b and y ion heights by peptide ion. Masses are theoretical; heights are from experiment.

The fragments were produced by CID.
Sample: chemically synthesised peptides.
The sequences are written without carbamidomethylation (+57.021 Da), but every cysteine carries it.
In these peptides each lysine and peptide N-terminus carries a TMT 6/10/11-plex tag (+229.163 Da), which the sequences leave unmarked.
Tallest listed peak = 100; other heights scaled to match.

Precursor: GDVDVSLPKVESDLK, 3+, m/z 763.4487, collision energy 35
<peaks>
900.493	100 [b13^2+];
837.016	76 [y11^2+];
687.424	73 [y8^2+];
616.314	60 [b4];
489.360	54 [y2];
944.064	27 [y13^2+];
685.408	25 [b9^2+];
799.464	24 [b11^2+];
402.219	18 [b2];
734.942	17 [b10^2+];
802.414	17 [b6];
691.419	16 [y4];
915.498	16 [b7];
743.966	15 [y9^2+];
820.461	13 [y5];
787.482	12 [y10^2+];
894.530	11 [y12^2+];
919.530	11 [y6];
715.382	10 [b5];
376.276	9 [y1];
957.035	9 [b14^2+];
1373.840	8 [y8];
842.980	6 [b12^2+];
501.287	4 [b3];
604.387	4 [y3];
1001.577	3 [y14^2+];
287.192	2 [b1];
638.897	1 [y7^2+];
1276.788	1 [y7]
</peaks>

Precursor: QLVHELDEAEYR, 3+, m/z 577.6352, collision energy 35
<peaks>
418.745	100 [b5^2+];
697.362	82 [b10^2+];
532.801	73 [b7^2+];
570.381	73 [b3];
354.224	60 [b4^2+];
338.182	59 [y2];
782.332	50 [y6];
475.287	47 [b6^2+];
895.416	45 [y7];
597.322	32 [b8^2+];
667.305	30 [y5];
1024.458	30 [y8];
632.840	28 [b9^2+];
538.262	22 [y4];
471.313	21 [b2];
778.893	15 [b11^2+];
707.440	14 [b4];
358.229	11 [b1];
467.225	8 [y3];
836.483	5 [b5];
175.119	4 [y1];
512.733	4 [y8^2+];
687.338	4 [y11^2+];
1161.517	4 [y9];
448.211	2 [y7^2+];
949.567	2 [b6];
334.156	1 [y5^2+];
391.669	1 [y6^2+];
581.262	1 [y9^2+]
</peaks>

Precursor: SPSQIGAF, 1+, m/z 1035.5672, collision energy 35
<peaks>
870.488	100 [b7];
629.346	89 [b4];
742.430	89 [b5];
799.451	58 [b6];
719.372	39 [y7];
317.202	11 [b1];
501.287	11 [b3];
535.287	1 [y5]
</peaks>

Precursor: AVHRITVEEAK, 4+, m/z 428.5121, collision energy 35
<peaks>
445.924	100 [b10^3+];
568.343	97 [b8^2+];
379.231	90 [b8^3+];
632.864	90 [b9^2+];
376.276	89 [y1];
422.245	85 [b9^3+];
447.313	54 [y2];
503.822	53 [b7^2+];
224.160	19 [y2^2+];
576.355	15 [y3];
454.287	9 [b6^2+];
336.217	8 [b7^3+];
288.681	4 [y3^2+];
347.222	3 [b4^2+];
400.276	3 [b2];
403.764	3 [b5^2+];
303.194	2 [b6^3+];
353.203	2 [y4^2+];
402.737	2 [y5^2+];
453.261	2 [y6^2+];
269.171	1 [b3^2+];
392.238	1 [y8^3+]
</peaks>